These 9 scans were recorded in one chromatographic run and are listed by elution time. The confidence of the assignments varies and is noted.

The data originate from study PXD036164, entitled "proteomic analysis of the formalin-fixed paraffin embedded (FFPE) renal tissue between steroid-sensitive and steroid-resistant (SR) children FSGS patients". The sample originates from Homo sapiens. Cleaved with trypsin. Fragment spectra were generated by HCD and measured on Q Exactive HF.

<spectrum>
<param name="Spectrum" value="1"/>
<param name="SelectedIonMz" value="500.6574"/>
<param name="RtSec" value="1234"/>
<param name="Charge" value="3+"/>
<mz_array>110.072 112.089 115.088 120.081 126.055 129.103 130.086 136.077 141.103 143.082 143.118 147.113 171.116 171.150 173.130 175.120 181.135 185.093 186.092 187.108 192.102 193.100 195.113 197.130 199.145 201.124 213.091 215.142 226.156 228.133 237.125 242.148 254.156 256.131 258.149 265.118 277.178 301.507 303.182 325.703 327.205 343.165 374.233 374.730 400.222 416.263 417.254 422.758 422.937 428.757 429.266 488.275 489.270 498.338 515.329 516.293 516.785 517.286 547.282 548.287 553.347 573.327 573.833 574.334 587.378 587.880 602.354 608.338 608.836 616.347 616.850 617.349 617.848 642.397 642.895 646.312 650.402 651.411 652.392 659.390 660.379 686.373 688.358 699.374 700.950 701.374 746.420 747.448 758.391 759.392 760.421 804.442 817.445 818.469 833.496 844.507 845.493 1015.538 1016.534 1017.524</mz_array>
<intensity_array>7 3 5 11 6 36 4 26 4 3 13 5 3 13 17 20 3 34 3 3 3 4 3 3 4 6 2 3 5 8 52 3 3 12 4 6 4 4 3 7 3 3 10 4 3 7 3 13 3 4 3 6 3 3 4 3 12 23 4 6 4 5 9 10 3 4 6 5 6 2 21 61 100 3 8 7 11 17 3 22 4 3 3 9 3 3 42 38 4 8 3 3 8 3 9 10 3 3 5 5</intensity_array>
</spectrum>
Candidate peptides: no peptide assigned

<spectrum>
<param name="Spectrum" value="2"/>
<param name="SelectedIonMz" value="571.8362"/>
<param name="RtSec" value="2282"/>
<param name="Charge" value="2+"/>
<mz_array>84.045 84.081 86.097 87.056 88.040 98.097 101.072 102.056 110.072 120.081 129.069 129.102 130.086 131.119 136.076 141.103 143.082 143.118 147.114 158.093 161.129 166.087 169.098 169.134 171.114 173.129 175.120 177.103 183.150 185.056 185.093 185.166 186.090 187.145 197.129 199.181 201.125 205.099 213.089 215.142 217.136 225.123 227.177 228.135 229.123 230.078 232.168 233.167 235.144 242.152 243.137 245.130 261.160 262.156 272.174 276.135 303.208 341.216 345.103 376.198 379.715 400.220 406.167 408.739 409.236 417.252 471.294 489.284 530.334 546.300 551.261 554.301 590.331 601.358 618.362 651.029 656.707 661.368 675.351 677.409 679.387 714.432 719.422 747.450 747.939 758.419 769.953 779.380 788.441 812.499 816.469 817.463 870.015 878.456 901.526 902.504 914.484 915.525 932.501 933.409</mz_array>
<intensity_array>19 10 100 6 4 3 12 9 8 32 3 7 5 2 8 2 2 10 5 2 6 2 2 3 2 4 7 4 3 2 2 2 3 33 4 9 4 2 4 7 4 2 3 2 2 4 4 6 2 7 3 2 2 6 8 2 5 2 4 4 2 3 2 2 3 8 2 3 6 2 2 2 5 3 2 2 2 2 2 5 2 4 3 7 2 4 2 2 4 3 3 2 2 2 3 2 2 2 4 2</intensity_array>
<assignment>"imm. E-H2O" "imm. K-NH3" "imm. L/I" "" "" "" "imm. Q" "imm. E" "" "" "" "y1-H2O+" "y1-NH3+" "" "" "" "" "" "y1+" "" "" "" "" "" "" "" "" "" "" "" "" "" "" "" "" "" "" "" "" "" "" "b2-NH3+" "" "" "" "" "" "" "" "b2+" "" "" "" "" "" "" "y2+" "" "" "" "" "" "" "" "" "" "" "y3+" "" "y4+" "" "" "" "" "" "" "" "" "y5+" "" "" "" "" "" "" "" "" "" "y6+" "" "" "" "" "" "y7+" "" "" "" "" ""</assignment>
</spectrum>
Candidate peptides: {"IQILEGWK(+27.99)K": "75%"}

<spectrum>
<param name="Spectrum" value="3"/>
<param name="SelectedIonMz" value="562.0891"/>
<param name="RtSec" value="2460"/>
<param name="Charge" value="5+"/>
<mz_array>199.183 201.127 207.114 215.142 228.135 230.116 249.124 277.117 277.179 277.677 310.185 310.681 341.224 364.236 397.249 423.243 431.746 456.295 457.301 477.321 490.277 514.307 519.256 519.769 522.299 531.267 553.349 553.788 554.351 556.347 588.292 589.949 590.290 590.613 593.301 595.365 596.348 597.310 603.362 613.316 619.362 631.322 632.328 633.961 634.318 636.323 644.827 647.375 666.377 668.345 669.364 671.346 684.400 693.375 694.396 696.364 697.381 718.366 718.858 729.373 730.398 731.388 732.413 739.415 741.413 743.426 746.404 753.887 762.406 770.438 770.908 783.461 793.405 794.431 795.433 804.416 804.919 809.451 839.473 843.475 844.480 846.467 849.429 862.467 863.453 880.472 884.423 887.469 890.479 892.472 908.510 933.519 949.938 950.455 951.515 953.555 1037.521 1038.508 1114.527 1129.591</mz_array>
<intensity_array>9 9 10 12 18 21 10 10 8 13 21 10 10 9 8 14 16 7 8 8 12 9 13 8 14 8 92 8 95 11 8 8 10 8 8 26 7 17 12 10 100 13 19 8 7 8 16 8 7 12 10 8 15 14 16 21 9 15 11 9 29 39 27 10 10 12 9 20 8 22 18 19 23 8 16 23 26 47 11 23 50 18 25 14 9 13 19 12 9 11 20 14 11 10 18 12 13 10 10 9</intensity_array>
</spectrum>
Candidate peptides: none found

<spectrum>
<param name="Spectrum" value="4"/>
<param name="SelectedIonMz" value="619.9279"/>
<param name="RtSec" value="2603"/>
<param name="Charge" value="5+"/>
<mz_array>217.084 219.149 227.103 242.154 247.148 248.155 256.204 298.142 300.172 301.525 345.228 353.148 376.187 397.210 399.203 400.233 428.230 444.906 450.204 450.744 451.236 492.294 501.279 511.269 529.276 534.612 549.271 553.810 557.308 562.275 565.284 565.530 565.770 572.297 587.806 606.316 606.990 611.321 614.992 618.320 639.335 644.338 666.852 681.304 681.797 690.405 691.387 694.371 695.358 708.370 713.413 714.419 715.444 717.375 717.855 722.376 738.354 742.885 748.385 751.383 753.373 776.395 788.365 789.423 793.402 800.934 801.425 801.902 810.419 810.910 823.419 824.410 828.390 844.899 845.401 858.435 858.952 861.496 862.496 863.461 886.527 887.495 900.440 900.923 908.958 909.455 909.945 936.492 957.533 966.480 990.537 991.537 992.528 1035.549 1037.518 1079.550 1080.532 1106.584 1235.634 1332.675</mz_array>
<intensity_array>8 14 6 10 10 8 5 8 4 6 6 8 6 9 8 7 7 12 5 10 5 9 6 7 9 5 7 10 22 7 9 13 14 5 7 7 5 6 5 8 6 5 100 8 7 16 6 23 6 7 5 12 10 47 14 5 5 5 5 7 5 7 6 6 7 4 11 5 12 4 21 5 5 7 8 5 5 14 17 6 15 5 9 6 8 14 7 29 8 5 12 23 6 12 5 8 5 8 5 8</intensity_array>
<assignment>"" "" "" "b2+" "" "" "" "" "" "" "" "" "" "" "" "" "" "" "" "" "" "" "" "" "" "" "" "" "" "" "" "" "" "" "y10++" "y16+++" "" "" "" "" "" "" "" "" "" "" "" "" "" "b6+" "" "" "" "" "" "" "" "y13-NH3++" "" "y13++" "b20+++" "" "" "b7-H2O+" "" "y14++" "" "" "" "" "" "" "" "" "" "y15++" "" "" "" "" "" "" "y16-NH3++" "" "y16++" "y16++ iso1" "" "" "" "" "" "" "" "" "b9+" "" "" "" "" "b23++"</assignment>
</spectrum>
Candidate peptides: {"LQVEHTVTEEITDVDLVHAQIH(+57.02)VAEGR": "20%", "LQVEHTVTEEITDVDLVH(+57.02)AQIHVAEGR": "15%"}
Positional isomers that this scan does not fully resolve.

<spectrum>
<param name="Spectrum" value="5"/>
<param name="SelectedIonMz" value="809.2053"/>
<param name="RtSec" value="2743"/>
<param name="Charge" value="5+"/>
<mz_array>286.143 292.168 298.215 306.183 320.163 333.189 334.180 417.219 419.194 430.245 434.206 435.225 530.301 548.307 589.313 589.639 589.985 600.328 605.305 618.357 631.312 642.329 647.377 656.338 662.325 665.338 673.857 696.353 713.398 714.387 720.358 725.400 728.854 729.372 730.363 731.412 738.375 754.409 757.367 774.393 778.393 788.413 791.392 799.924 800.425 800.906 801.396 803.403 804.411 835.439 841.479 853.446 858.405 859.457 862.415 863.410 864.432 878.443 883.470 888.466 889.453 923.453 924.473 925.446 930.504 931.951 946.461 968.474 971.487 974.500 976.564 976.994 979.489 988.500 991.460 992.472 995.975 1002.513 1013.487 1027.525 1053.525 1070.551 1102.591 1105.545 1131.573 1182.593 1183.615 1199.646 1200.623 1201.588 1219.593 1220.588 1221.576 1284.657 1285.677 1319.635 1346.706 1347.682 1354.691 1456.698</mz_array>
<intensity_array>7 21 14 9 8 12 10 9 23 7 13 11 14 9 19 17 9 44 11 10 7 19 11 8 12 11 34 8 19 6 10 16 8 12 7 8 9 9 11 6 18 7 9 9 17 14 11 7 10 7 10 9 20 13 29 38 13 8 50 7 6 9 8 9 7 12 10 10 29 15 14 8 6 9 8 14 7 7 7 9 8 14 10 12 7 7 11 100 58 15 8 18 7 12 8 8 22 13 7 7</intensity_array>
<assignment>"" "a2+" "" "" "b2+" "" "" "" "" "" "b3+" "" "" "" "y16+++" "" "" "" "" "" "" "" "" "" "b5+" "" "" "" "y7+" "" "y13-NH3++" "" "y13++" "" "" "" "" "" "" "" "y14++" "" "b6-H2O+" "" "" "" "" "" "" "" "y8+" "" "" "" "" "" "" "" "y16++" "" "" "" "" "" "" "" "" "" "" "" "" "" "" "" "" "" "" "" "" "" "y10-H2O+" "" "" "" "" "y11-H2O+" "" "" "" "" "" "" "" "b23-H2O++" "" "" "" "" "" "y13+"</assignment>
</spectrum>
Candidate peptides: {"(+57.02)-VYNLDFNPPHVHGIDDVTGEPLVQQEDDKPEAVAAR": "40%"}

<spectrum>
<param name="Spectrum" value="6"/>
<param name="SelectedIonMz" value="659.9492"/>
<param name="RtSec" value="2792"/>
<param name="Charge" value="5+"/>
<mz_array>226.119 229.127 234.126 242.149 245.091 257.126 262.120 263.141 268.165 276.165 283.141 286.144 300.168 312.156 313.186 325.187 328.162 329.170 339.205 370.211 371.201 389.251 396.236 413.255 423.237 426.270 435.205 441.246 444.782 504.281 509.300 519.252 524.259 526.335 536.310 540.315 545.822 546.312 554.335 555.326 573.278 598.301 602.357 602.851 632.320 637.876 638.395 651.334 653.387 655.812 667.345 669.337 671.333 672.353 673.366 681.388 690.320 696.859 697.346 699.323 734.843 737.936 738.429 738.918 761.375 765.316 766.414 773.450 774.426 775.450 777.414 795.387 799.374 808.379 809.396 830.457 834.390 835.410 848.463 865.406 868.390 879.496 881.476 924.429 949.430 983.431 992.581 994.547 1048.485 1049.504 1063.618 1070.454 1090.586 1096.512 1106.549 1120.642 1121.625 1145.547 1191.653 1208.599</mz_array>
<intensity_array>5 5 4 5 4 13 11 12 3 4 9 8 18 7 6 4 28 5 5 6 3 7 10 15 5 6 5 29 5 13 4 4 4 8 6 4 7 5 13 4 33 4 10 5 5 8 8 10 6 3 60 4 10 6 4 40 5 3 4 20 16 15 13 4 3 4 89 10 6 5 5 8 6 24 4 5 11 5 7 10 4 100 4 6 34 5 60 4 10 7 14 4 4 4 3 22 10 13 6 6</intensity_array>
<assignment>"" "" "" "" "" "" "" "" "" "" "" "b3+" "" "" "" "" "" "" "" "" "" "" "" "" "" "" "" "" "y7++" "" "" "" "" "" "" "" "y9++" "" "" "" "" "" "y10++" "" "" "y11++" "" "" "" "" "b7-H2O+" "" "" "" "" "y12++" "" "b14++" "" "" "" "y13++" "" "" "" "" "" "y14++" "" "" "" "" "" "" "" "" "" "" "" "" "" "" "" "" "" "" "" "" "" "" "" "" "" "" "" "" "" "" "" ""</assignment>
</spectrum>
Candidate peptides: {"VADALTNAVAHVDDM(+15.99)PNALSALSDLHAHK(+14.02)LR": "25%", "VADALTNAVAHVDDMP(+15.99)NALSALSDLHAHK(+14.02)LR": "10%"}
Positional isomers that this scan does not fully resolve.

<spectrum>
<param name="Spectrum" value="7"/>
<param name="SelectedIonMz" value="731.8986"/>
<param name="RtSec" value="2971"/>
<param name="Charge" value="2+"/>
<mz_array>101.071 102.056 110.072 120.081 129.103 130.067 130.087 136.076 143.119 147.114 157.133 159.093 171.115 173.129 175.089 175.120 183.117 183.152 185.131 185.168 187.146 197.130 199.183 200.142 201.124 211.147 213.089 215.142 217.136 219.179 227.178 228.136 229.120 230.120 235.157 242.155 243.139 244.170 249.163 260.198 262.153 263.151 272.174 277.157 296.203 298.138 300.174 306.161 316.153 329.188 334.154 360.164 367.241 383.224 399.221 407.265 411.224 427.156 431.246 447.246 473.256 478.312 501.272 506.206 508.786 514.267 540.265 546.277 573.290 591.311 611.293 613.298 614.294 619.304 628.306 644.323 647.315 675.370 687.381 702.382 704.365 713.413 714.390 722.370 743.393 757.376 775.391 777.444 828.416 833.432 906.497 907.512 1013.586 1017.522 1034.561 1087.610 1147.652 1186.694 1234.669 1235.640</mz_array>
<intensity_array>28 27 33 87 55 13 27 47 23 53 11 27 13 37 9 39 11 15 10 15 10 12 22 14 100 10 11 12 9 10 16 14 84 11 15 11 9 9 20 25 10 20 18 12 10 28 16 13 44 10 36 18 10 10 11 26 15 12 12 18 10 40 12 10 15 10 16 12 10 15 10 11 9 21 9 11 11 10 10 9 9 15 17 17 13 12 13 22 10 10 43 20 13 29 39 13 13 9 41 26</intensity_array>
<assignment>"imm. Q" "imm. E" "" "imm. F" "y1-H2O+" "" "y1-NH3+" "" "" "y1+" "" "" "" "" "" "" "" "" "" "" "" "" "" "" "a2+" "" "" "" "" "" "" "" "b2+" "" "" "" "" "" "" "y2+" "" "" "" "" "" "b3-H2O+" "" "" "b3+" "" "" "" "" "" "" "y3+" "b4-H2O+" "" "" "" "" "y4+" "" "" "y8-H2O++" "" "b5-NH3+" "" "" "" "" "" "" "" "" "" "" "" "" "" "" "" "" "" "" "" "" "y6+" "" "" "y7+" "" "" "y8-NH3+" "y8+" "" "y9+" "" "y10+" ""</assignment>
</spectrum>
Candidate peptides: {"VESLQEE(+57.02)IAFLK": "65%", "VESLQE(+57.02)EIAFLK": "10%"}
Positional isomers that this scan does not fully resolve.

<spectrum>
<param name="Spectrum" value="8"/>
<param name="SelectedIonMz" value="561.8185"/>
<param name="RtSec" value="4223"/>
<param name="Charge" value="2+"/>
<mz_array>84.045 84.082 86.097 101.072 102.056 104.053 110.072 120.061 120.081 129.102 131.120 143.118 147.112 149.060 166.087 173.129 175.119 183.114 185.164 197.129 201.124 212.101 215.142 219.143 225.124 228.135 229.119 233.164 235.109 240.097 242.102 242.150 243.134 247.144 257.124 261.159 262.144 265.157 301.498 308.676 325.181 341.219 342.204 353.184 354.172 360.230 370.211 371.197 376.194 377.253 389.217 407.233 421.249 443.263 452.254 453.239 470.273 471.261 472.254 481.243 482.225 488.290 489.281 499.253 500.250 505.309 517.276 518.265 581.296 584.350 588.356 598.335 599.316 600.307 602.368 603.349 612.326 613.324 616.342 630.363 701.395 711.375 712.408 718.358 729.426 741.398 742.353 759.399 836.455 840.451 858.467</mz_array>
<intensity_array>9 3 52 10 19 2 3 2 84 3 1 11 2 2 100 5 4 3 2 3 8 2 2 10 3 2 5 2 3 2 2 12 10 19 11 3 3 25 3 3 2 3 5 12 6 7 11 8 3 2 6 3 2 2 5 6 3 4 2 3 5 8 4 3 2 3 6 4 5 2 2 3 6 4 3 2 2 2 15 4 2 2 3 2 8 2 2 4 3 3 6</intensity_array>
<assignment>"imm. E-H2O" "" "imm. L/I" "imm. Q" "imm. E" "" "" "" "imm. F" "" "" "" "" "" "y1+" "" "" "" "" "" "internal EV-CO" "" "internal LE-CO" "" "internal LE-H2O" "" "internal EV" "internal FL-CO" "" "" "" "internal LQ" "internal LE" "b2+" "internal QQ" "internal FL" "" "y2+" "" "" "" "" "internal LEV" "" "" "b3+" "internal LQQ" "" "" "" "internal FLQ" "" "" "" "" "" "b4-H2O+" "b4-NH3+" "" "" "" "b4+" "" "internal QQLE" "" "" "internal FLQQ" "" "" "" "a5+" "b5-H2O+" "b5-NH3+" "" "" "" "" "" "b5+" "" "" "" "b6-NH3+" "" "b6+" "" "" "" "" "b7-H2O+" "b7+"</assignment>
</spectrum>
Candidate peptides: {"VFLQQLEVF": "99%"}
Modified residues: none

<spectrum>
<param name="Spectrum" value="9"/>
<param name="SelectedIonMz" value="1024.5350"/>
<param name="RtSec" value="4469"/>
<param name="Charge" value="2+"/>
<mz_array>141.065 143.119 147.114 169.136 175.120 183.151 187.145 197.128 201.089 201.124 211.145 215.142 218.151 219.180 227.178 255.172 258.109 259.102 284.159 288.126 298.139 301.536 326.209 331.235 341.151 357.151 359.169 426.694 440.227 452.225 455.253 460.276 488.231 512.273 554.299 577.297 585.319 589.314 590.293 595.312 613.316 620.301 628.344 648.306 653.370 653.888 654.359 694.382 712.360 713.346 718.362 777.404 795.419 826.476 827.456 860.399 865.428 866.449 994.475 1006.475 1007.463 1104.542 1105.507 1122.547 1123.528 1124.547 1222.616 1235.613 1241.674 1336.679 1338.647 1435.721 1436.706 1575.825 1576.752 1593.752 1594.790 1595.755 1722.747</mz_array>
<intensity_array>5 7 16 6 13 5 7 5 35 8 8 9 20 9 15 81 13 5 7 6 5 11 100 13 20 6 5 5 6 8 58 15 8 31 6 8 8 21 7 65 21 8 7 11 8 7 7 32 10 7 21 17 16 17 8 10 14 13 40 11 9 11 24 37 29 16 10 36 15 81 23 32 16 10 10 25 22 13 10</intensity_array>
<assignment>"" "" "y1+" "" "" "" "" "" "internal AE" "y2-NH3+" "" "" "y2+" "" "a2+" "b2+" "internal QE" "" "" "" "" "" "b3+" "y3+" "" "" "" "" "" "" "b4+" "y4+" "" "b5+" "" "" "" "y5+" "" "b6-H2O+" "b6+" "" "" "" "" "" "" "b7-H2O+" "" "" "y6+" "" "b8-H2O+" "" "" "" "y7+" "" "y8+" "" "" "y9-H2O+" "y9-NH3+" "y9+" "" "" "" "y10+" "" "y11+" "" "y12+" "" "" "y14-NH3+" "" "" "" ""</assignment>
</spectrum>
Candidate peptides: {"(+27.99)-LIAEGTVTLQEFEEEIAK": "90%"}
Modified residues: formylation on the N-terminus